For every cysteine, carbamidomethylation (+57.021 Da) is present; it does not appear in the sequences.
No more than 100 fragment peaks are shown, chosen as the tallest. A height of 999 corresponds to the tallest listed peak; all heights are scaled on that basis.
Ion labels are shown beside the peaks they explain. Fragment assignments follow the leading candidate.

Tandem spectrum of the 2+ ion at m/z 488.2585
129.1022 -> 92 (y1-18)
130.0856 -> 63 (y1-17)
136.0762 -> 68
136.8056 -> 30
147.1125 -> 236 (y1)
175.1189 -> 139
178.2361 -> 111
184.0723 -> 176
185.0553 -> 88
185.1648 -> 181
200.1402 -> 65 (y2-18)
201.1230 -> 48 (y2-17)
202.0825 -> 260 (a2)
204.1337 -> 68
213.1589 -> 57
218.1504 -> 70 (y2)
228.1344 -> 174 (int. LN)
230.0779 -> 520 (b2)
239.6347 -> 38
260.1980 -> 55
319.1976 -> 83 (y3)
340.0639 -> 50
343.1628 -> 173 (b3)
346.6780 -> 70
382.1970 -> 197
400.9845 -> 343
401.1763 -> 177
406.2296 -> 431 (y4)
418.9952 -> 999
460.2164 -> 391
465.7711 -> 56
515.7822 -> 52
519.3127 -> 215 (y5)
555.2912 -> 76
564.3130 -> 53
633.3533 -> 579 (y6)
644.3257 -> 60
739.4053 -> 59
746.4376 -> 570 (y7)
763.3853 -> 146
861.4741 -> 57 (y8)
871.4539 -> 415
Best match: NDLNISTAK
Conf.: very high
Theoretical neutral mass: 974.5033 Da | Matched intensity: 47% | Cleavages seen: 8 of 8 | Protein match: Uncharacterized protein LOC113503390 (LOC113503390, A0A7E5WL96)

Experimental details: Species in the dataset: Spodoptera frugiperda and Trichoplusia ni. Experimental condition: strain: High Five; material: cells; extract: tryptic peptides, high pH reversed-phase prefractionated; method: MaxQuant Andromeda peak list, HCD FTMS. For digestion, trypsin was used. Fragment m/z values are singly charged equivalents where a charge could be assigned, and as recorded otherwise.